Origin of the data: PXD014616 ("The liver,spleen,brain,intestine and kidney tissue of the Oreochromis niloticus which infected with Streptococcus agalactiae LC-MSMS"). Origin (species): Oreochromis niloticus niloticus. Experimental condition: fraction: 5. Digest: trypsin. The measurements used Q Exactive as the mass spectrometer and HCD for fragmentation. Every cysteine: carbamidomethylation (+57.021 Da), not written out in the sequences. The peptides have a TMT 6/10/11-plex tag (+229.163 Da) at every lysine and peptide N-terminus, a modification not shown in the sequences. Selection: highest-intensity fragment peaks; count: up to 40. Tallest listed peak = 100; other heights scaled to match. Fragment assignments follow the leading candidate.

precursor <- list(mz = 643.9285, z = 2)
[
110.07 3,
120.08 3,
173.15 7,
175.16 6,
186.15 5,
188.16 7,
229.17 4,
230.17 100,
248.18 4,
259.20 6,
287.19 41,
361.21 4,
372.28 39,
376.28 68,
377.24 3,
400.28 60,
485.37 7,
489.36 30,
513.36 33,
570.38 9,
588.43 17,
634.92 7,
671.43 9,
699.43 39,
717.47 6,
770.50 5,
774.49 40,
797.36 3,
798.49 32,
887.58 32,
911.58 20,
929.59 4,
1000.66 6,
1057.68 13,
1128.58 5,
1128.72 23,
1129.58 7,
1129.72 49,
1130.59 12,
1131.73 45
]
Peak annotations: 376.28 y1+, 489.36 y2+, 588.43 y3+, 717.47 y4+, 774.49 y5+, 887.58 y6+, 1000.66 y7+, 287.19 b1+, 400.28 b2+, 513.36 b3+, 570.38 b4+, 699.43 b5+, 798.49 b6+, 911.58 b7+, 259.20 a1+, 372.28 a2+, 485.37 a3+, 671.43 a5+, 770.50 a6+, 634.92 precursor-H2O++, 230.17 cleaved tag
Candidate: GIIGEVIK - 99%
Modified residues: only the fixed ones; Molecular formula: C54[13C]8H109N11[15N]2O15; Calculated mass: 1285.8375 Da; Precursor error: +3.8 ppm; Protein's organism: Oreochromis niloticus; Precursor neutral mass: 1285.842 Da; Order not fixed by the main ion series: none